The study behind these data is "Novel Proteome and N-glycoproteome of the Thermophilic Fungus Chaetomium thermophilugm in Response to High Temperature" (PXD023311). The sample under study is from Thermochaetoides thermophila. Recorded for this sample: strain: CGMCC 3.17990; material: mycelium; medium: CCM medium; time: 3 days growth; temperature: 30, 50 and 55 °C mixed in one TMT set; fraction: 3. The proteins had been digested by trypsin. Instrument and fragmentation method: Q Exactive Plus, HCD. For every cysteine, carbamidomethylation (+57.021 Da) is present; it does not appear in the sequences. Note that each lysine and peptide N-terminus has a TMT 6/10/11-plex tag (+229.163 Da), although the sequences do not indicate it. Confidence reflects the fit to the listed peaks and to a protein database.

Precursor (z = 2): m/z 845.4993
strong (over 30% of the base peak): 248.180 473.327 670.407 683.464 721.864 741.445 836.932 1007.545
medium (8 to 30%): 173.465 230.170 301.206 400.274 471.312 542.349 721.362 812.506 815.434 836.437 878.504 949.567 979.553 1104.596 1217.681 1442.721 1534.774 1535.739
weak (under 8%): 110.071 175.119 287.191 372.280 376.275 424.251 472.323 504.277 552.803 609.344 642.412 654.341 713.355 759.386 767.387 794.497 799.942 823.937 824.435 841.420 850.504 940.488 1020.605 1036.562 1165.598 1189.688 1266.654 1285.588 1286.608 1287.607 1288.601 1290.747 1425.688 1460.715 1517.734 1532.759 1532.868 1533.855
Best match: AVAAQAHEPIPK (prob. 0.90)
Modified residues: only the fixed ones
Calculated monoisotopic mass: 1688.9979 Da
Precursor mass error: -8.2 ppm
Intensity explained: 57%
Bond coverage: 11 of 11
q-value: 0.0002
From protein: G protein beta subunit-like protein (CTHT_0026600, G0S6L1)
Precursor neutral mass: 1688.984 Da
Fragment annotation:
y2 473.327
y4 683.464
b8 1007.545
b6 741.445
b5 670.407
whole tag 230.170
b7 878.504
b10 1217.681
y6 949.567
b2 400.274
b4 542.349
b3 471.312
b1 301.206
y5 812.506
b9 1104.596
a8 979.553
a7 850.504
y7 1020.605
b8 2+ 504.277
a10 1189.688
y5-H2O 794.497
a2 372.280
b10 2+ 609.344
b9 2+ 552.803
y1 376.275
immonium H 110.071
a5 642.412